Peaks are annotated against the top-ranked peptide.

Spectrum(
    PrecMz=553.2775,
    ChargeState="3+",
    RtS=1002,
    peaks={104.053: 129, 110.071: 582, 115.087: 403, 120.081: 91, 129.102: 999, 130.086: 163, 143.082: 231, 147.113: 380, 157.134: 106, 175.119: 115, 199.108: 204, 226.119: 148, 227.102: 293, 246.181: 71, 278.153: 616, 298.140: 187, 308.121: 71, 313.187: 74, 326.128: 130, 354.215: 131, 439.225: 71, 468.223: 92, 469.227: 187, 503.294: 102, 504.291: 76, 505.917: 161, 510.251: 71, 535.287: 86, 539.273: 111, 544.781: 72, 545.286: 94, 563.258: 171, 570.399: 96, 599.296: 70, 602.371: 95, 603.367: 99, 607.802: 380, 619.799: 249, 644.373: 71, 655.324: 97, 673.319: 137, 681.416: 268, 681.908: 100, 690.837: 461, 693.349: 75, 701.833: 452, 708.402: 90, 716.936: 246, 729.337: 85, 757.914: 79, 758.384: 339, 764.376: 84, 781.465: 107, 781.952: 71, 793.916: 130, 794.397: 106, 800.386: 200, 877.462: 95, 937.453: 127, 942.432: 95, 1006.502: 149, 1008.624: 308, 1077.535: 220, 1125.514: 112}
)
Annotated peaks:
ion	m/z
Imm-M	104.05
Imm-H	110.07
a2	115.09
y1-H2O	129.10
y1-NH3	130.09
b2	143.08
y1	147.11
y2	278.15
b4	313.19
internal-GMH	326.13
y13^3+	468.22
y14^3+	505.92
y10^2+	539.27
y11^2+	607.80
y12^2+	673.32
b14^2+	690.84
y13^2+	701.83
y7	764.38
y8	877.46
y9	1006.50
y10	1077.54
Best match: AALGMHAELARSGDMK (very high, 99%)
Modifications: none | Matched intensity: 52% | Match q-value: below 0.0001 | Protein's organism: Akkermansia muciniphila | Neutral mass: 1656.811 Da

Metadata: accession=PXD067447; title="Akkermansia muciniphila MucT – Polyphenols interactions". The analysed material came from Akkermansia muciniphila ATCC BAA-835. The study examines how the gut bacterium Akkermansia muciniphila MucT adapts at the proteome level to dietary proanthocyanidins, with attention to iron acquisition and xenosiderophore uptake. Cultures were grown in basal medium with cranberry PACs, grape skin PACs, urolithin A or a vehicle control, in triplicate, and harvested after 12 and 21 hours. Recorded for this sample: strain: MucT (ATCC BAA-835); material: cells; medium: basal medium; treatment: vehicle control; time: 21 h. The peptides result from digestion with trypsin. Acquisition: HCD on Orbitrap Exploris 480.